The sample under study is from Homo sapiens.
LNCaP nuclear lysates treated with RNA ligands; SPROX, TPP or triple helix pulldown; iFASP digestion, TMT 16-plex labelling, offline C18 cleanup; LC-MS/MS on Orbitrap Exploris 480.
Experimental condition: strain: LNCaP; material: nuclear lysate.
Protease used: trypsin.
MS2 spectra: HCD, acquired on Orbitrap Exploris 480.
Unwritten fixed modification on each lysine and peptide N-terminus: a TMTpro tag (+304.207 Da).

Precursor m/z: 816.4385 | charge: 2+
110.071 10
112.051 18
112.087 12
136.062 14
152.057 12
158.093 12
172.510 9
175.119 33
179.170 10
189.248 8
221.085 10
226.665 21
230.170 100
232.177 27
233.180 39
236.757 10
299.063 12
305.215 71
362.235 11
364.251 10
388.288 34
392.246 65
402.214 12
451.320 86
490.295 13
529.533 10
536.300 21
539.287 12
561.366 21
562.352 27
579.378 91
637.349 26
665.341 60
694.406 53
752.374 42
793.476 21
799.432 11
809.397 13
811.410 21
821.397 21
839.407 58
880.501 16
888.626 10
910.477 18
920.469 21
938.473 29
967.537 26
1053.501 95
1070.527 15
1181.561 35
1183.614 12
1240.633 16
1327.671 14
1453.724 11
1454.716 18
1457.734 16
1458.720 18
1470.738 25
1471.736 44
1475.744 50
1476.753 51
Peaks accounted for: 451.320 (y1), 579.378 (y2), 694.406 (y3), 793.476 (y4), 880.501 (y5), 967.537 (y6), 1183.614 (y8), 1240.633 (y9), 392.246 (b1), 536.300 (b3), 665.341 (b4), 752.374 (b5), 839.407 (b6), 938.473 (b7), 1053.501 (b8), 1181.561 (b9), 561.366 (y2-H2O), 562.352 (y2-NH3), 821.397 (b6-H2O), 920.469 (b7-H2O), 364.251 (a1), 637.349 (a4), 811.410 (a6), 910.477 (a7), 305.215 (tag ion)
Suggested sequence: SGSESSVDQK (0.99)
Elemental formula: C55[13C]14H116N14[15N]4O26 | Precursor mass error: -2.1 ppm | Intensity explained: 56% | Bond coverage: 9 of 9 | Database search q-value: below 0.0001